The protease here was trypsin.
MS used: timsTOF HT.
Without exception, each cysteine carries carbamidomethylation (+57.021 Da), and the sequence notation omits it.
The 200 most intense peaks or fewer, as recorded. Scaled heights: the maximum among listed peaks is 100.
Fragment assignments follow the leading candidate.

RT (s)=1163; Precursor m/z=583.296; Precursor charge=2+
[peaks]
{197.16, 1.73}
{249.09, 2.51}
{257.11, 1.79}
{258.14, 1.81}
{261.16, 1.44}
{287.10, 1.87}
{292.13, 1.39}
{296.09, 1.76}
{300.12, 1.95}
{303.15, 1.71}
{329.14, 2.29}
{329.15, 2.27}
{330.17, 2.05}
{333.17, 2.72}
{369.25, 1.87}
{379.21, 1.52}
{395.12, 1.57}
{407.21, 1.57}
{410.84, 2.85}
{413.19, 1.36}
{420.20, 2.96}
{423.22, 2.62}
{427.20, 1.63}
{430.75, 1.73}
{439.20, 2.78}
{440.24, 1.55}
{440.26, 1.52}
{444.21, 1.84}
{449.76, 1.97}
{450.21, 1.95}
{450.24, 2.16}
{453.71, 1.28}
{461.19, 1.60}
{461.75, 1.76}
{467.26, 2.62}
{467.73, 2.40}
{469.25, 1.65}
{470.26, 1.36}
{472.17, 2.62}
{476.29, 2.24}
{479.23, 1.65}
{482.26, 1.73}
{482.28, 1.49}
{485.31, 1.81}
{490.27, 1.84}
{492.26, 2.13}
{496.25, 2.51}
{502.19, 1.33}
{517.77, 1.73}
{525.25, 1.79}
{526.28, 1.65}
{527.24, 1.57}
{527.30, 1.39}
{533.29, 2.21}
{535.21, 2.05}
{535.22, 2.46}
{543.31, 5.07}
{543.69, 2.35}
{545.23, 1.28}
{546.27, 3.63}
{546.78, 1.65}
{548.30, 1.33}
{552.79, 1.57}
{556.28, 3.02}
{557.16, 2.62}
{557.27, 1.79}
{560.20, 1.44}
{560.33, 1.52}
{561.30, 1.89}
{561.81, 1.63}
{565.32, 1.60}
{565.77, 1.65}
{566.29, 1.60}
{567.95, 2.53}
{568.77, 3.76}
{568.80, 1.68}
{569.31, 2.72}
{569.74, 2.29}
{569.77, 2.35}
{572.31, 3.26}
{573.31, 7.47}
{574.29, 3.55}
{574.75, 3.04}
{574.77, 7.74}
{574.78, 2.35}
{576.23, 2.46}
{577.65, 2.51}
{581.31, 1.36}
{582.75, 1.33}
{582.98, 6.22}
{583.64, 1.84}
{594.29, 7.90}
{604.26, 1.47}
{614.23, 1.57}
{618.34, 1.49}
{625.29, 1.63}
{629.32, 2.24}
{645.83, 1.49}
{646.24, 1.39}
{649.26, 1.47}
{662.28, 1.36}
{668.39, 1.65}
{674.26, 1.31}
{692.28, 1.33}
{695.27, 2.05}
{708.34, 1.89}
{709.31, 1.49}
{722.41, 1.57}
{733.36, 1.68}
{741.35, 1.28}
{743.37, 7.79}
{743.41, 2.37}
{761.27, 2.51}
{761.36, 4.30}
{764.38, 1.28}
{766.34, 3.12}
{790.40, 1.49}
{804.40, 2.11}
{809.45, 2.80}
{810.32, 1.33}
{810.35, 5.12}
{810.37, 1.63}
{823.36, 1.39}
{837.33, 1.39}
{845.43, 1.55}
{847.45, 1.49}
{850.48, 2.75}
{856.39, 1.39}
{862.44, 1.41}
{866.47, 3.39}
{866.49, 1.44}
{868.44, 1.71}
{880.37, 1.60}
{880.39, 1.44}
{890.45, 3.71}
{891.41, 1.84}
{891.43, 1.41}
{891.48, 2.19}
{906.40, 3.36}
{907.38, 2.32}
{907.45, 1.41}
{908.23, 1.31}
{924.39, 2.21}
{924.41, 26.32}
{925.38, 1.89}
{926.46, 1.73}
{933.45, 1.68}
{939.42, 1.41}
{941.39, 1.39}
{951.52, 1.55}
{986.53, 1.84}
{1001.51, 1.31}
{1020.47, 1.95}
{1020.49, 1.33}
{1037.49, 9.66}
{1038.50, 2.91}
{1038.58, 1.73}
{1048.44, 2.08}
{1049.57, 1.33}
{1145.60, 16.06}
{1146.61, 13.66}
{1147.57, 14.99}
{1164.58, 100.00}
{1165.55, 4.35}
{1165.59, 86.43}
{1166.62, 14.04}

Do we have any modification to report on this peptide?
None to report.

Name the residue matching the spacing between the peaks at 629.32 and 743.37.
Gap of 114.05 observed, consistent with residue mass 114.04 for asparagine (N).

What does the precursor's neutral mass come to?
1164.577 Da, found by subtracting 1.00728 from the m/z and multiplying the difference by 2.

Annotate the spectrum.
  423.22 y3 +FEK
  594.29 y5 +GN
  709.31 y6 +D
  810.35 y7 +T
  924.41 y8 +N
  1037.49 y9 +I
  572.31 b5
  629.32 b6 +G
  743.37 b7 +N
  258.14 y2-H2O
  692.28 y6-NH3
  906.40 y8-H2O
  907.38 y8-NH3
  453.71 y8-H2O^2
  1020.47 y9-NH3
  440.24 b4-NH3
  574.29 precursor-H2O^2
  574.78 precursor-NH3^2
  1165.59 precursor

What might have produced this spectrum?
1. KINTDGNFEK, near certain

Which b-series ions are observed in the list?
b5, b6 and b7.

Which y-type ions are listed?
y3, y5, y6, y7, y8 and y9.

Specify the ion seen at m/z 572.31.
The peak at m/z 572.31 comes from b5, that is, the first 5 residues (KINTD), charge 1+.

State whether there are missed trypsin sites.
Yes, 1; the enzyme did not cut after K1.